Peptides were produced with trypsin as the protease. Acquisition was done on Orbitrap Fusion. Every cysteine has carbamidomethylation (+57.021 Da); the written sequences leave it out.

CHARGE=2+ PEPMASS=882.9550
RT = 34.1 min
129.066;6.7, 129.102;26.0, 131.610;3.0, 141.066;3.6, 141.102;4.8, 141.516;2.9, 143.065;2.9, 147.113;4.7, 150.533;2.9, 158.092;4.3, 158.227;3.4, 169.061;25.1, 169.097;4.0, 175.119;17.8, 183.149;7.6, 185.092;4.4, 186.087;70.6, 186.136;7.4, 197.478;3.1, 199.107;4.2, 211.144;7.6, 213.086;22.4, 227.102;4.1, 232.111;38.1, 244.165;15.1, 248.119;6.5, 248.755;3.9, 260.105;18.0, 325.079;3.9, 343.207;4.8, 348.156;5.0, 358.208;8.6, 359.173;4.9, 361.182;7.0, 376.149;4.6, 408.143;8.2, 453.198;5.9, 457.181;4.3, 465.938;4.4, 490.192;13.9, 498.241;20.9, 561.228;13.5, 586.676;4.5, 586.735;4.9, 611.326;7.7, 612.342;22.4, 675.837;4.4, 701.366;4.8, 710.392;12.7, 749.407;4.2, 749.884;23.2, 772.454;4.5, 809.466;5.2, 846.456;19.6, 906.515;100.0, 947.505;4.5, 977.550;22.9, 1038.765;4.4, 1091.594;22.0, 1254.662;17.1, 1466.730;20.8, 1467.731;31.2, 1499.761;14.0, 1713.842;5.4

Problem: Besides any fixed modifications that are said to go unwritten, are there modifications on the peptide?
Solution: Nope.

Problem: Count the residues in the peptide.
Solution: The peptide has 16 residues.

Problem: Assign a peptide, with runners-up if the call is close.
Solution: GQLPDYNAPVVLHADR
Assignment confidence: near certain
Could also be: none found

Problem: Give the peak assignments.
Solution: 906.515 = y8 | 186.087 = b2 | 1467.731 = y13+i | 169.061 = b2-NH3 | 977.550 = y9 | 213.086 = int. PD | 1091.594 = y10 | 498.241 = y4 | 1466.730 = y13 | 175.119 = y1 | 1254.662 = y11 | 490.192 = int. PDYN | 561.228 = int. PDYNA | 710.392 = y6 | 611.326 = y5 | 183.149 = int. LP-CO | 211.144 = int. LP | 361.182 = y3 | 809.466 = y7 | 141.102 = int. AP-CO | 376.149 = int. PDY | 185.092 = int. PD-CO | 158.092 = a2 | 169.097 = int. AP

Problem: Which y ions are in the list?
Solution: y1, y3, y4, y5, y6, y7, y8, y9, y10, y11 and y13.